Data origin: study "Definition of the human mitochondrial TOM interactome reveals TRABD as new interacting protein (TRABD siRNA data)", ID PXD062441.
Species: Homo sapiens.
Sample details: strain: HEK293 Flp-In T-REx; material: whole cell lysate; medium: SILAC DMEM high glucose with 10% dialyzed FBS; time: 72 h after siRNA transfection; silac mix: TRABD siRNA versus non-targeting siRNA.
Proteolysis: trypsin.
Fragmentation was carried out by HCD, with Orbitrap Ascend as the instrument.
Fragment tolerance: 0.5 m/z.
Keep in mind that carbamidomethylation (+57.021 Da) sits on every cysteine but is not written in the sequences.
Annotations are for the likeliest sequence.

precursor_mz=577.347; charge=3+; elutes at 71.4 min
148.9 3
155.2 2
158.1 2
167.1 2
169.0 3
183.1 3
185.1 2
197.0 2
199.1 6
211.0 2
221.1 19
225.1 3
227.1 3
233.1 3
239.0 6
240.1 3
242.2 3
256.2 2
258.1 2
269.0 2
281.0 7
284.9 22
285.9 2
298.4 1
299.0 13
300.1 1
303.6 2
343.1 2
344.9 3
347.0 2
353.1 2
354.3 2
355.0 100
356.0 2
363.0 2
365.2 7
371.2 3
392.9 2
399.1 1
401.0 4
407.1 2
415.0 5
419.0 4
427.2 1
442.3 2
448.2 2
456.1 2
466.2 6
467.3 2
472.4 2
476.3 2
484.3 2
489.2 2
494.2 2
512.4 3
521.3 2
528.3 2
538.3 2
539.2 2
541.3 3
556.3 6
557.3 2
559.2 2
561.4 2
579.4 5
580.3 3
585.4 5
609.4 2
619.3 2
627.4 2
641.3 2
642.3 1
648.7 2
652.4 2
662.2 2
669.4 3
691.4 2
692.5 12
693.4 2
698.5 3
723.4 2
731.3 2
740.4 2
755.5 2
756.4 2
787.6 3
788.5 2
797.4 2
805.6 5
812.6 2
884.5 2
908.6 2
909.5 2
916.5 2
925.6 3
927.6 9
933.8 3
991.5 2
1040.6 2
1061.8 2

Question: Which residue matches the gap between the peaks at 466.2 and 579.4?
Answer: Gap of 113.2 observed, consistent with residue mass 113.1 for leucine or isoleucine (L/I).

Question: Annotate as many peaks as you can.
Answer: {"y1": 155.2, "y3": 365.2, "y3++": 183.1, "y4": 466.2, "y5": 579.4, "y6": 692.5, "y7": 805.6, "y9": 1061.8, "b3": 299.0, "b5": 556.3, "b6": 669.4, "b7": 797.4, "y7-H2O": 787.6, "b2-NH3": 169.0, "y4 isotope": 467.3, "b5 isotope": 557.3, "y5 isotope": 580.3, "y6 isotope": 693.4}

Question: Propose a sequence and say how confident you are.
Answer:
1. NALQELQQIIITPIK[Label:13C(6)15N(2)] | very strong, 99%

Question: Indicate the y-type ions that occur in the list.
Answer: y1, y3, y4, y5, y6, y7 and y9.

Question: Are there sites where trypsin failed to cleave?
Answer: It has none.